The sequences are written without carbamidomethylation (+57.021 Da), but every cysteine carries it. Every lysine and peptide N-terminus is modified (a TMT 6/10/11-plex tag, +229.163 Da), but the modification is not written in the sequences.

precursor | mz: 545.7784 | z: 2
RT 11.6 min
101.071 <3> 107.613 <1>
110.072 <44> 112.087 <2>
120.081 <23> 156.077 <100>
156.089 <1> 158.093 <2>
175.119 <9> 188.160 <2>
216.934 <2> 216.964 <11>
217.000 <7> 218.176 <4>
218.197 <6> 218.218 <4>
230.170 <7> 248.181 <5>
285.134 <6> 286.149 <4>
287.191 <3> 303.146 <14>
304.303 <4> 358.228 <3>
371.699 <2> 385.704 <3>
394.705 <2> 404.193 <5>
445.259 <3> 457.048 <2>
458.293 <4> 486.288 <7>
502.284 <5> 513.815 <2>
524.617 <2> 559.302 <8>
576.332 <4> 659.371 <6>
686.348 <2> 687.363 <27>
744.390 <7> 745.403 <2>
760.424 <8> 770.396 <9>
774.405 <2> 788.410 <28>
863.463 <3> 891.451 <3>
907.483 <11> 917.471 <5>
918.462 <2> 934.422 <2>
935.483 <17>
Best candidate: GASGGQTFH - secure
Modified residues: only the fixed ones | Chemical formula: C44[13C]4H72N13[15N]O15 | Monoisotopic mass: 1089.5406 Da | Neutral mass: 1089.542 Da | Cleavage: one end was not made by the enzyme
Ion assignments:
immonium Q: 101.071
immonium H: 110.072
immonium F: 120.081
y1: 156.077
cleaved tag: 230.170
y2-H2O: 285.134
b1: 287.191
y2: 303.146
b2: 358.228
y3: 404.193
b3: 445.259
b4: 502.284
b5: 559.302
a6: 659.371
b6: 687.363
b7-H2O: 770.396
b7: 788.410
a8: 907.483
b8-H2O: 917.471
b8-NH3: 918.462
b8: 935.483

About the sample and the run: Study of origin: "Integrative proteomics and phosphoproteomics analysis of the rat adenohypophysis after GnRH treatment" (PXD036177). The biological material was derived from Rattus norvegicus. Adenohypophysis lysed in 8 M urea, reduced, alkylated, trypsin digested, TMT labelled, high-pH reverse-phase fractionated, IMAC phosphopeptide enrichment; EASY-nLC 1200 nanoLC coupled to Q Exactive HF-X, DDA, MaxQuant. Conditions of this sample: material: adenohypophysis; multiplexed conditions: negative control and GnRH (gonadorelin) treated. Digestion of the proteins employed trypsin. Fragmented by HCD.